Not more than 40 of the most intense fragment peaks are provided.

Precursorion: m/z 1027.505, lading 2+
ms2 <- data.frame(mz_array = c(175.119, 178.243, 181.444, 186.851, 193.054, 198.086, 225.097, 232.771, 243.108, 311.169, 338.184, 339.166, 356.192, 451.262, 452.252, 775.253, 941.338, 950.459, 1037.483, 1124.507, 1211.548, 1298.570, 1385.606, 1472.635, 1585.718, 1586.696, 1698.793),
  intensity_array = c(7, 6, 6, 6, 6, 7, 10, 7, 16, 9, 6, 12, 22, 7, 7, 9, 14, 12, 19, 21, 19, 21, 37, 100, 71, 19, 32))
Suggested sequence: QNLLLSSSSSSSSSSATSPAR (prob. 99%)
Modified residues: none
Theoretical neutral mass: 2052.9924 Da
Matched intensity: 83%
Bond coverage: 11 of 20
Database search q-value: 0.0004
From protein: Constitutive coactivator of PPAR-gamma-like protein 1 homolog (g.31302, A0A1B6ETS8)
Residues whose order the peaks leave open: Q1-N2, S12-A20
Assigned peaks: 175.119 (y1), 225.097 (b2-H2O), 243.108 (b2), 338.184 (b3-H2O), 339.166 (b3-NH3), 356.192 (b3), 451.262 (b4-H2O), 452.252 (b4-NH3), 950.459 (y10), 1037.483 (y11), 1124.507 (y12), 1211.548 (y13), 1298.570 (y14), 1385.606 (y15), 1472.635 (y16), 1585.718 (y17), 1698.793 (y18)

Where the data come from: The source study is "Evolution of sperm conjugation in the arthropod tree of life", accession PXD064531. Recorded for this sample: organism: Cuerna striata; material: spermatostyles (pooled from several males); extract: SDS-PAGE gel slice, in-gel tryptic digest; fraction: gel slice 2. Proteins were proteolysed with trypsin. Acquisition instrument: Orbitrap Fusion Lumos.